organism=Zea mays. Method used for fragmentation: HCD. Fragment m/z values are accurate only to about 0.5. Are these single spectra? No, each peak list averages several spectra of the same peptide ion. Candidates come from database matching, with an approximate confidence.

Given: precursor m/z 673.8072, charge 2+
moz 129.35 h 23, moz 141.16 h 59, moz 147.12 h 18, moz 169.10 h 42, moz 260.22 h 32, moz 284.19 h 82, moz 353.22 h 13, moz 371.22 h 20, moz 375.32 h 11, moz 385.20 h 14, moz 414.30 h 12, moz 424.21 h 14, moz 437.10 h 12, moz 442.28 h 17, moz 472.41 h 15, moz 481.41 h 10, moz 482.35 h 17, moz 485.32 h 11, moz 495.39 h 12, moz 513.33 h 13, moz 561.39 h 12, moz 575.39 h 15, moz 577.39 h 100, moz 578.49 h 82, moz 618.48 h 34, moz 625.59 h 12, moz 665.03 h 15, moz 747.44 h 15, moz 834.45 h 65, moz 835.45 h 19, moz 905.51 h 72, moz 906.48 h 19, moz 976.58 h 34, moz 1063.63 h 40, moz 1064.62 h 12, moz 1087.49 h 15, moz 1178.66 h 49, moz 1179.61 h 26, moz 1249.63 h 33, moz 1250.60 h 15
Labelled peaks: 141.16 a2; 147.12 y1; 169.10 b2; 260.22 y2; 284.19 b3; 353.22 b4-H2O; 371.22 b4; 375.32 y3; 414.30 a5; 424.21 b5-H2O; 442.28 b5; 485.32 a6; 495.39 b6-H2O; 513.33 b6; 561.39 y5; 618.48 y6; 625.59 y13(2+); 665.03 prec-H2O(2+); 747.44 y7; 834.45 y8; 835.45 y8+i; 905.51 y9; 906.48 y9+i; 976.58 y10; 1063.63 y11; 1064.62 y11+i; 1087.49 b12; 1178.66 y12; 1179.61 y12+i; 1249.63 y13; 1250.60 y13+i
Best match: PADSAASEGGEDLK (0.99)
Share of listed intensity explained: 75%
Cleavages seen: 12 of 13